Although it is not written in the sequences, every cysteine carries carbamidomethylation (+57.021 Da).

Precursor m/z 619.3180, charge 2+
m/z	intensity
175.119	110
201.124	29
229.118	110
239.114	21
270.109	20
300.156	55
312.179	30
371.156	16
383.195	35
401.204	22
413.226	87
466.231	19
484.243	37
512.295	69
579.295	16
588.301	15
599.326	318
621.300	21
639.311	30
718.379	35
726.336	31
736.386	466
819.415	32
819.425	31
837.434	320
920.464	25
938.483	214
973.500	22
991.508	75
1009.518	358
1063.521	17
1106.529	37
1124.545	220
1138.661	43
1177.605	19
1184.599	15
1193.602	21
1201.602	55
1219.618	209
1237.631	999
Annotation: 175.119: y1, 312.179: y2, 413.226: y3, 512.295: y4, 599.326: y5, 736.386: y6, 837.434: y7, 938.483: y8, 1009.518: y9, 1124.545: y10, 229.118: b2, 300.156: b3, 401.204: b4, 639.311: b6, 726.336: b7, 1063.521: b10, 718.379: y6-H2O, 819.425: y7-H2O, 920.464: y8-H2O, 991.508: y9-H2O, 1106.529: y10-H2O, 383.195: b4-H2O, 484.243: b5-H2O, 621.300: b6-H2O, 201.124: a2, 1237.631: precursor, 239.114: TH internal
Call: LDATTHSVTHR (99%)
Modifications: none
Formula: C51H84N18O18
Calculated monoisotopic mass: 1236.6211 Da
Precursor mass error: +0.3 ppm
Intensity explained: 88%
Bond coverage: 10 of 10
Protein match: NudC domain-containing protein 1 (LOC113493680, A0A7E5VGN7)
Protein positions: 417-427
Organism: Trichoplusia ni
Stretches of unproven order: none

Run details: Species listed for the study: Spodoptera frugiperda and Trichoplusia ni. Conditions of this sample: strain: High Five; material: cells; extract: tryptic peptides, high pH reversed-phase prefractionated; method: MaxQuant Andromeda peak list, HCD FTMS. The protein sample was treated with trypsin for digestion. Fragments with a clear isotope pattern were recalculated as singly charged ions.